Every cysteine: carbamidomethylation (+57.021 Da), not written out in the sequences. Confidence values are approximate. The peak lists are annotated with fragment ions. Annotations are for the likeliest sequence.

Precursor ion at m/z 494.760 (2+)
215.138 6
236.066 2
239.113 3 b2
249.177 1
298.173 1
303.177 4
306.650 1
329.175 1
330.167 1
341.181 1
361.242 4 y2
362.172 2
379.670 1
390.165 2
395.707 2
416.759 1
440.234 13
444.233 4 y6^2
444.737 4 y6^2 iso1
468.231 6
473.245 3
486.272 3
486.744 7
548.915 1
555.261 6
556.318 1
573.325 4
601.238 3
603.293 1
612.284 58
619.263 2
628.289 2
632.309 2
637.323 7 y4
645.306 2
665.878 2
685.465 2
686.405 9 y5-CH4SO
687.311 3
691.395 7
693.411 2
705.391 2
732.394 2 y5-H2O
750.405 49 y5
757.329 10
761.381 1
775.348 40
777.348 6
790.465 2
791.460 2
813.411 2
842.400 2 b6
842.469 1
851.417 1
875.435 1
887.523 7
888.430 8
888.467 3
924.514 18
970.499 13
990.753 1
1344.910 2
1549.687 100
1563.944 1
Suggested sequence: THLEM[Oxidation]K[hydroxyisobutyryl]K, probability 0.85
Mods: oxidation on M5 and hydroxyisobutyrylation on K6
Cleavages seen: 5 of 6
Source protein: Allograft inflammatory factor 1-like (Aif1l, Q9EQX4)
Species: Mus musculus
Residues the ladder does not order: E4-M5

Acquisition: Species: Mus musculus. Experimental condition: material: kidney. enzyme=trypsin. Acquisition was done on timsTOF Pro. Charge deconvolution was applied to those fragments whose charge was readable.